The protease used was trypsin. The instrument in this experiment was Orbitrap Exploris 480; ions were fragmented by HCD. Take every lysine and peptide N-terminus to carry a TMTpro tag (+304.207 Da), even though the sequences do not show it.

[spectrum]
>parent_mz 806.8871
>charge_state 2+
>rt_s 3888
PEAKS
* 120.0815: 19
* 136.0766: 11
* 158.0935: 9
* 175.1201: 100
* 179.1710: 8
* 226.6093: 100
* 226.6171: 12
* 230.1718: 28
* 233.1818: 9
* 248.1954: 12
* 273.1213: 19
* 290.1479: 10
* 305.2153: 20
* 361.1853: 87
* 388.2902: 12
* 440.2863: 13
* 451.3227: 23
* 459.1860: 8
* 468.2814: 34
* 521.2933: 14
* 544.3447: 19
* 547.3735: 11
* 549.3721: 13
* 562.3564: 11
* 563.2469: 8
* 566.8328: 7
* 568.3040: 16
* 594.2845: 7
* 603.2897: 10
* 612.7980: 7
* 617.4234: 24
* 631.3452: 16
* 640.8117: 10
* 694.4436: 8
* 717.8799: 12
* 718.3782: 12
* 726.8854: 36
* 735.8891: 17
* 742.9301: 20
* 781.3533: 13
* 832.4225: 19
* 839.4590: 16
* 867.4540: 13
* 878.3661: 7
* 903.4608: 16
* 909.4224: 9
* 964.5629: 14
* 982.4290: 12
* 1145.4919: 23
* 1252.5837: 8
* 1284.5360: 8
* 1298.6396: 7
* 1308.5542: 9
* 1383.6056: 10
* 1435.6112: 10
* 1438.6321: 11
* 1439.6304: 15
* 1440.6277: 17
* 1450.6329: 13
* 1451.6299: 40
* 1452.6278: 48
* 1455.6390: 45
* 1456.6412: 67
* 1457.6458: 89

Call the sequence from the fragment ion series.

The precursor m/z of 806.8871 at charge 2+ translates to a neutral mass of 1611.760 Da.

In the y series, reading runs from the C-terminus and begins at water plus a proton (19.018):
y1 175.1201: +156.1023 = R
y2 290.1479: +115.0278 = D
y3 361.1853: +71.0374 = A
y5 563.2469: +202.0616 = a mass that would fit A + M, or C + V, or D + S
y7 781.3533: +218.1064 = a mass that would fit A + F
y9 982.4290: +201.0757 = a mass that would fit N + S
y10 1145.4919: +163.0629 = Y
End of the y ladder to MH+: 467.28 = Y with the terminal +304.21

b ladder, read from the N-terminal end, beginning with a proton (1.007):
b1 468.2814: +467.2741 = Y with the terminal +304.21
b2 631.3452: +163.0638 = Y
b3 718.3782: +87.0330 = S
b4 832.4225: +114.0443 = N
b5 903.4608: +71.0383 = A
b? 1252.5837: +349.1229 = a mass that would fit W + Y
Step from the last b ion to MH+ less water: 342.17 = a mass that would fit R + W

b 903.4608 plus y 563.2469 differs from the neutral mass plus two protons by 147.07 = F

These singly charged ions give only part of the sequence: YYSNAF[202.0616]ADR.

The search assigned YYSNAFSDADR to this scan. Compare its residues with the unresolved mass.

SD weighs 202.059, for the gap of 202.0616.
Total: 1611.749 Da calculated, 1611.760 Da from the precursor.

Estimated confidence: 99%
Annotation: 120.0815 Imm-F | 136.0766 Imm-Y | 158.0935 y1-NH3 | 175.1201 y1 | 273.1213 y2-NH3 | 290.1479 y2 | 305.2153 tag ion | 361.1853 y3 | 440.2863 a1 | 459.1860 y4-NH3 | 468.2814 b1 | 563.2469 y5 | 631.3452 b2 | 718.3782 b3 | 781.3533 y7 | 832.4225 b4 | 878.3661 y8-NH3 | 903.4608 b5 | 982.4290 y9 | 1145.4919 y10 | 1252.5837 b8